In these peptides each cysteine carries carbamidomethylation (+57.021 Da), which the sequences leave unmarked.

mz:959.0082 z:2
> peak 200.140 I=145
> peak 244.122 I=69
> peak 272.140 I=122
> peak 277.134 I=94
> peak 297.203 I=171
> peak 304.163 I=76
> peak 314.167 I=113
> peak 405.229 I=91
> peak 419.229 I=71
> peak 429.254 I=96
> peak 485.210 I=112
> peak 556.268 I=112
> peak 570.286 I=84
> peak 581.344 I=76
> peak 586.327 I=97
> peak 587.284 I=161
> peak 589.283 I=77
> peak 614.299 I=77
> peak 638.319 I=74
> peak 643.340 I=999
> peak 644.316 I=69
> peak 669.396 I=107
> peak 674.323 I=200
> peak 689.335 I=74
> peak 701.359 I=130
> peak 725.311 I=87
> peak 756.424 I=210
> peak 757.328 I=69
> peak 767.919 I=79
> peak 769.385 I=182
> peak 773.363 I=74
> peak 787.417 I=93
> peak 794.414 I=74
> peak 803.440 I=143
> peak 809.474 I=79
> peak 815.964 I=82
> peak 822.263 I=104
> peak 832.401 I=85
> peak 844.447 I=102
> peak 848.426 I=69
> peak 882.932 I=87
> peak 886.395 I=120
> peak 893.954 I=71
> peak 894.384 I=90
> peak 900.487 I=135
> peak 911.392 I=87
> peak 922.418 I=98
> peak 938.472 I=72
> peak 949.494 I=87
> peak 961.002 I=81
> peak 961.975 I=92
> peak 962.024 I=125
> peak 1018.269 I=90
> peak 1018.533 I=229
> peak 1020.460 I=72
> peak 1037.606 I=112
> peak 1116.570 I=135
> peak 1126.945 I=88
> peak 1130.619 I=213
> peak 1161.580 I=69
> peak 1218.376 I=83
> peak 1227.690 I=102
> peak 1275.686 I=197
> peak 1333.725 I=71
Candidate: DVVLCSLLNFLPEGVNK (confidence 90%)
Modifications: only the fixed ones
Chemical formula: C86H141N21O26S
Monoisotopic mass: 1916.0077 Da
Mass error: -3.1 ppm
Intensity explained: 30%
Bonds covered: 7 of 16
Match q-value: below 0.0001
From protein: Terminal nucleotidyltransferase 5C (TENT5C, Q5VWP2)
Protein positions: 110-126
Species: Homo sapiens
Precursor neutral mass: 1916.002 Da
Residues the ladder does not order: D1-V3, L4-C5, N9-F10, P12-K17
Explained peaks: 643.340 -> y_6, 756.424 -> y_7, 1130.619 -> y_10, 314.167 -> b_3, 587.284 -> b_5, 674.323 -> b_6, 900.487 -> b_8, 1161.580 -> b_10, 769.385 -> b_7-H2O

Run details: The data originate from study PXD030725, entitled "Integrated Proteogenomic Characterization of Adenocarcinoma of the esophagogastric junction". This sample is of Homo sapiens origin. Recorded for this sample: material: esophagogastric junction tissue. Digestion enzyme: trypsin. Mass spectrometer: autoflex.